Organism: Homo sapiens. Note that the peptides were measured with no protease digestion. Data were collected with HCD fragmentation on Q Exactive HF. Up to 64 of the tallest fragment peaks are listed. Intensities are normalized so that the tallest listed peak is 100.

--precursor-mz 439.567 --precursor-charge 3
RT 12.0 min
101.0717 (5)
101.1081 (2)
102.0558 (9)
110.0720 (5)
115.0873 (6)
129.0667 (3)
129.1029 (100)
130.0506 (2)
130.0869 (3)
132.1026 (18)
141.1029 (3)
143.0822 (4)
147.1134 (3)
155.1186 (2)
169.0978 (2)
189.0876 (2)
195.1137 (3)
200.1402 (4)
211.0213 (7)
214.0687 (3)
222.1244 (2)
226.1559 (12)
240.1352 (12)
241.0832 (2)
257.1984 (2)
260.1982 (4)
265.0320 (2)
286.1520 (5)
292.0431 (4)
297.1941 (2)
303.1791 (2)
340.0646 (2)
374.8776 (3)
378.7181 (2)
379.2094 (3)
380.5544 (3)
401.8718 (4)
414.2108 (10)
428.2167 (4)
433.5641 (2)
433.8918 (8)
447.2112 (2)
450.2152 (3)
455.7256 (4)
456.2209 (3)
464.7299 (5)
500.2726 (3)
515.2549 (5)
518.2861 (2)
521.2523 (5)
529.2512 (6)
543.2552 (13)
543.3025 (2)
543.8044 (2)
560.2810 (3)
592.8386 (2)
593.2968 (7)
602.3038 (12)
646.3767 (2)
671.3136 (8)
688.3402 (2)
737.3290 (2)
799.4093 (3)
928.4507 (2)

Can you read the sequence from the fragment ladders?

Precursor: m/z 439.567; charge: 3+; neutral mass: 1315.679 Da.

Beginning at water plus a proton (19.018), read the y ions from the C-terminus:
y1 132.1026: +113.0848 = L/I
y2 260.1982: +128.0956 = K
y4 518.2861: +258.0879 = a mass that would fit E + E
y5 646.3767: +128.0906 = K
Whole peptide (MH+) minus the last y ion: 670.31 = a gap (residues unknown)

b series (read from the N-terminus; start 1.007, a proton):
b2 286.1520: +285.1447 = a gap, perhaps E + R, or V + W
b3 414.2108: +128.0588 = Q
b4 543.2552: +129.0444 = E
b5 671.3136: +128.0584 = Q
b6 799.4093: +128.0957 = K
b7 928.4507: +129.0414 = E
Subtract the last b ion from the whole peptide (MH+, less water): 370.23 = a gap (residues unknown)

From b 928.4507, y 260.1982 and the neutral mass: 129.04 = E

These steps get as far as [285.1447 Da]QEQKEEKL, leaving the gaps open. Mass does not tell L from I, so L stands for either.

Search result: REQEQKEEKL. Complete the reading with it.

The gap of 285.1447 is RE, calculated 285.144.
The whole peptide comes to 1315.673 Da, against 1315.679 measured.

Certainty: very strong, 99%
Explained peaks: y1 132.1026 | y2 260.1982 | y4 518.2861 | y5 646.3767 | b2 286.1520 | b3 414.2108 | b4 543.2552 | b5 671.3136 | b6 799.4093 | b7 928.4507 | b7^2+ 464.7299 | b8^2+ 529.2512 | b9^2+ 593.2968 | y4-18 500.2726 | y6-18^2+ 378.7181 | y6-17^2+ 379.2094 | b7-18^2+ 455.7256 | b7-17^2+ 456.2209 | parent-18^3+ 433.5641 | parent-17^3+ 433.8918 | Q immonium 101.0717 | K immonium 101.1081 | E immonium 102.0558